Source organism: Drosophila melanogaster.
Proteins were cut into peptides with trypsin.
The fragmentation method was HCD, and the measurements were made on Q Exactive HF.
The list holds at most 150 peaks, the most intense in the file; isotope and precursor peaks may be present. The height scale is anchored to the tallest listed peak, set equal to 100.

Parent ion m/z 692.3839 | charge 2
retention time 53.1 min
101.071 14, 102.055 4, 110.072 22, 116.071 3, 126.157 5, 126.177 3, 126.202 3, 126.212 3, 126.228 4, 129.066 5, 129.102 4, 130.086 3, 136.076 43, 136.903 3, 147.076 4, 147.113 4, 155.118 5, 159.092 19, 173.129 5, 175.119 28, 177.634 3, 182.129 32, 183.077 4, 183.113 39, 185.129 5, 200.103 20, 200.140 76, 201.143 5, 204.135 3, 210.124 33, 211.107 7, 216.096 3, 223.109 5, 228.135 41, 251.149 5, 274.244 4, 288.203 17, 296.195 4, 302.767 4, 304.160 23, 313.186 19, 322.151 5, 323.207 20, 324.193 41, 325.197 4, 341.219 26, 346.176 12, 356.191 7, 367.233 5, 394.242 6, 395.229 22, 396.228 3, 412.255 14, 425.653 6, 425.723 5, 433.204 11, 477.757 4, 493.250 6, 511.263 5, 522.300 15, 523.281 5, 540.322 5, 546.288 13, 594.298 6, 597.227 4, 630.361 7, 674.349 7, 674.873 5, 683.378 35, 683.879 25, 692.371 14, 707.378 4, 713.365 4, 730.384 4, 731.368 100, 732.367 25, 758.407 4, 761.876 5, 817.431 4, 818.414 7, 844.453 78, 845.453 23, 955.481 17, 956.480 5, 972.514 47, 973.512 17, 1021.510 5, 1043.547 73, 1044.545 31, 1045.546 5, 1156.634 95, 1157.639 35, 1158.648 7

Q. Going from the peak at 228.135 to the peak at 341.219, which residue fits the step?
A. The interval measures 113.084 and matches leucine or isoleucine (L/I), residue mass 113.084.

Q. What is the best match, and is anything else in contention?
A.
- QVLAQIGQIEQ(+0.98)R	99%

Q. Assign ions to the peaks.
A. 101.07 is a1 | 102.06 is immonium E | 175.12 is y1 | 185.13 is int(LA) | 200.10 is int(AQ) | 200.14 is a2 | 201.14 is a2 13C | 210.12 is b2-H2O | 211.11 is b2-NH3 | 228.14 is b2 | 304.16 is y2 | 313.19 is int(LAQ) | 323.21 is b3-H2O | 324.19 is b3-NH3 | 325.20 is b3-NH3 13C | 341.22 is b3 | 394.24 is b4-H2O | 395.23 is b4-NH3 | 412.26 is b4 | 433.20 is y3 | 477.76 is y8-H2O^2 | 522.30 is b5-H2O | 546.29 is y4 | 674.35 is y5 | 683.38 is p-H2O^2 | 683.88 is p-H2O^2 13C | 713.37 is y6-H2O | 731.37 is y6 | 732.37 is y6 13C | 844.45 is y7 | 845.45 is y7 13C | 955.48 is y8-NH3 | 956.48 is y8-NH3 13C | 972.51 is y8 | 973.51 is y8 13C | 1043.55 is y9 | 1044.55 is y9 13C | 1045.55 is y9 13C2 | 1156.63 is y10 | 1157.64 is y10 13C | 1158.65 is y10 13C2